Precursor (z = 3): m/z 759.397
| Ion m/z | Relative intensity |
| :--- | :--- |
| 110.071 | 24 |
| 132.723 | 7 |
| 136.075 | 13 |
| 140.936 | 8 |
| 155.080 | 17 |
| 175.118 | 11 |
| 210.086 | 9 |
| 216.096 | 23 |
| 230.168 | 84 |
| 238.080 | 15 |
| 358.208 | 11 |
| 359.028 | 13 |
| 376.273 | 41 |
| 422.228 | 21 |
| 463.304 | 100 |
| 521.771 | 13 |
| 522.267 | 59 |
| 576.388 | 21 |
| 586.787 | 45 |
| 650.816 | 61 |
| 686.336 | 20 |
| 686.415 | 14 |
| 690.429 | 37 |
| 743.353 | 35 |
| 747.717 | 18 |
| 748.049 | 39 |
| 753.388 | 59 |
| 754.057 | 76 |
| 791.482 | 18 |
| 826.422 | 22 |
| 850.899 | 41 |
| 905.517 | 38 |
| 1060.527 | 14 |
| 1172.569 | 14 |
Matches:
* [+229.1629]-RQAEEAEEQANTNLSK[+229.1629] (prob. 99%)
Matched intensity: 71%
Observed mass: 2275.169 Da
Order taken from the database: R1-E5, A6-E7
Peak annotations: NT internal 216.096, cleaved tag 230.168, y1 376.273, b5^2 422.228, y2 463.304, b7^2 522.267, y3 576.388, b8^2 586.787, b9^2 650.816, b10^2 686.336, y4 690.429, b11^2 743.353, parent-18^3 753.388, y5 791.482, b5-17 826.422, b13^2 850.899, y6 905.517, b8 1172.569

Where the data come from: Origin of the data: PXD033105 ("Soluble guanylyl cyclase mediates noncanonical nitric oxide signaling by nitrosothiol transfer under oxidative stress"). Species in the dataset: Mus musculus and Rattus norvegicus. Digestion: trypsin. Acquired on Q Exactive HF.